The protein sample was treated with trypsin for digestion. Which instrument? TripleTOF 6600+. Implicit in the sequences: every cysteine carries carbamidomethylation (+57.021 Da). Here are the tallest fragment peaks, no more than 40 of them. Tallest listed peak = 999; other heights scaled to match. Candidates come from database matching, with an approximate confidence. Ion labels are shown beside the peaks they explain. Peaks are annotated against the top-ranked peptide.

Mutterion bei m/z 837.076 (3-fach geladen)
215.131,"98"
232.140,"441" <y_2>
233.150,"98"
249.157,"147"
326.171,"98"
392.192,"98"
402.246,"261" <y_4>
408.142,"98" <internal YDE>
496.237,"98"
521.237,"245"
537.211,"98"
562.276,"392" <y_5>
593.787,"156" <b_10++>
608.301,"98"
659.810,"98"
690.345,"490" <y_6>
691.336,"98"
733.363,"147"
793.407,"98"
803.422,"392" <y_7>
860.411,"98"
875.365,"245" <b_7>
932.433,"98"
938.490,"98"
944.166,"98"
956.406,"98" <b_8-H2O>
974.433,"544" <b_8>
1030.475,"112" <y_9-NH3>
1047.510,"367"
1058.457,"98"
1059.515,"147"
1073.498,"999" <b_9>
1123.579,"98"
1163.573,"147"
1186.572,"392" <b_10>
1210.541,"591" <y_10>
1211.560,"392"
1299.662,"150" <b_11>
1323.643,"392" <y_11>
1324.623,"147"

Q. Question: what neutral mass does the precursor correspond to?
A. Neutral mass = 3 × (m/z − 1.00728) = 2508.206 Da.

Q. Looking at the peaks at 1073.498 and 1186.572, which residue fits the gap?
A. Gap of 113.074 observed, consistent with residue mass 113.084 for leucine or isoleucine (L/I).

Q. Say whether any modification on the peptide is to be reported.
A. No reportable modification.

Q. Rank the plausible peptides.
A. KLCDENDVVLIYDEIQCGLGR (prob. 99%)

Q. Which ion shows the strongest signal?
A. The signal at m/z 1073.498 is annotated b_9: the first 9 residues (KLCDENDVV), charge 1+.

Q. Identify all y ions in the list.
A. y2, y4, y5, y6, y7, y10 and y11.

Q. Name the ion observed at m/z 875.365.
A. m/z 875.365 is due to b_7, that is, the first 7 residues (KLCDEND), charge 1+.

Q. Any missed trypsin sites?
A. Missed cleavage count: 1; located after K1.